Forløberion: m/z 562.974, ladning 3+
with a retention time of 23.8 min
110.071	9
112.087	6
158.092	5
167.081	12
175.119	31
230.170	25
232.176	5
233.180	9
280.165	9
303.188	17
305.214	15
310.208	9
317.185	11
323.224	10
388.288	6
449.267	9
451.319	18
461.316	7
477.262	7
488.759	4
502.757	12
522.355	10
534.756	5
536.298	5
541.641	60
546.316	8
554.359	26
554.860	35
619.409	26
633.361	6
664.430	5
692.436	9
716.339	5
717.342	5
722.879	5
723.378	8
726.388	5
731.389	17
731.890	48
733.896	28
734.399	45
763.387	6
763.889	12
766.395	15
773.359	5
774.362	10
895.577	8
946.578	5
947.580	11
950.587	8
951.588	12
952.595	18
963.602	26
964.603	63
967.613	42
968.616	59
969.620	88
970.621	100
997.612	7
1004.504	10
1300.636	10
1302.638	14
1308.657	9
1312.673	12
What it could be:
1) [+304.2071]-RGDM[+15.9949]SSNPAK[+304.2071] [90%]
PTMs: a TMTpro tag on the N-terminus, oxidation on M4 and a TMTpro tag on K10 | Calculated monoisotopic mass: 1685.9016 Da | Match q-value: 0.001 | Organism: Homo sapiens | Order taken from the database: G2-D3, M4-N7
Peaks accounted for:
parent-CH4SO+++	541.641
y3	619.409
y1	451.319
whole tag	305.214
b3++	317.185
b7-CH4SO	1004.504
y2	522.355
y3++	310.208
b1	461.316
b3	633.361
imm(R-NH3)	112.087
b7++	534.756

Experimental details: The biological material was derived from Homo sapiens. Enzyme used for proteolysis: trypsin. The instrument was Orbitrap Exploris 480, and the fragmentation method was HCD.